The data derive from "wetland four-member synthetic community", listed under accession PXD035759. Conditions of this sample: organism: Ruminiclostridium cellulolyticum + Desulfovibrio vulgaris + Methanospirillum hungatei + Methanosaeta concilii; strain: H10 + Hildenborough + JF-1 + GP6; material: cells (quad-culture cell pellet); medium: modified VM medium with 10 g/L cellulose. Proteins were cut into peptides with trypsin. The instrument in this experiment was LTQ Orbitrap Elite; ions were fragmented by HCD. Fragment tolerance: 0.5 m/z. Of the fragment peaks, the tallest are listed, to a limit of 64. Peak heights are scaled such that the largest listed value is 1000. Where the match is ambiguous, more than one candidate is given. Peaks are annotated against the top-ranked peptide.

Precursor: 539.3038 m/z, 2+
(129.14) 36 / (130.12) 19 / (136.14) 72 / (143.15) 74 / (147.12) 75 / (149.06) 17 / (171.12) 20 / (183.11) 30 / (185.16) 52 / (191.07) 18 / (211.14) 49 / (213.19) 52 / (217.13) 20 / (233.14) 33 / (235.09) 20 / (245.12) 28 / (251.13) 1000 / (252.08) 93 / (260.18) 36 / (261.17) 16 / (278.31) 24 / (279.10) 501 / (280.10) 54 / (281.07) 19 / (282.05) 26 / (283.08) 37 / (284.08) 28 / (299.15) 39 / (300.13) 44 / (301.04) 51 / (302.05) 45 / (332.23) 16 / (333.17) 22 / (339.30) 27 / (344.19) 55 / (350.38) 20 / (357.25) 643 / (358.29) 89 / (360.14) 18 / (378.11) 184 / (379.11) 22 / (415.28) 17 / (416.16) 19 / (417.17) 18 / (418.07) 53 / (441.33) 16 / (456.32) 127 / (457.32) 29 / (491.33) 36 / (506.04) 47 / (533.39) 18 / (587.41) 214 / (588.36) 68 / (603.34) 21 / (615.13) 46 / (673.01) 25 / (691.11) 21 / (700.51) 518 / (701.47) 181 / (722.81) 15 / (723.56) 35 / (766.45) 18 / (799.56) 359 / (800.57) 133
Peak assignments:
m/z 147.12: y_1 +K
m/z 260.18: y_2 +L
m/z 357.25: y_3 +P
m/z 456.32: y_4 +V
m/z 587.41: y_5 +M
m/z 700.51: y_6 +L
m/z 799.56: y_7 +V
m/z 279.10: b_2 +DY
m/z 378.11: b_3 +V
m/z 491.33: b_4 +L
m/z 129.14: y_1-H2O
m/z 339.30: y_3-H2O
m/z 251.13: a_2
m/z 136.14: imm. Y
m/z 358.29: y_3 isotope
m/z 379.11: b_3 isotope
m/z 457.32: y_4 isotope
m/z 588.36: y_5 isotope
m/z 701.47: y_6 isotope
m/z 800.57: y_7 isotope
Proposed sequence: DYVLMVPLK
Reliability: 0.99
Modifications: none
Formula: C51H84N10O13S
Matched intensity: 76%
Cleavages seen: 7 of 8
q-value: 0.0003
Species: Ruminiclostridium cellulolyticum
Neutral mass: 1076.593 Da
Order taken from the database: D1-Y2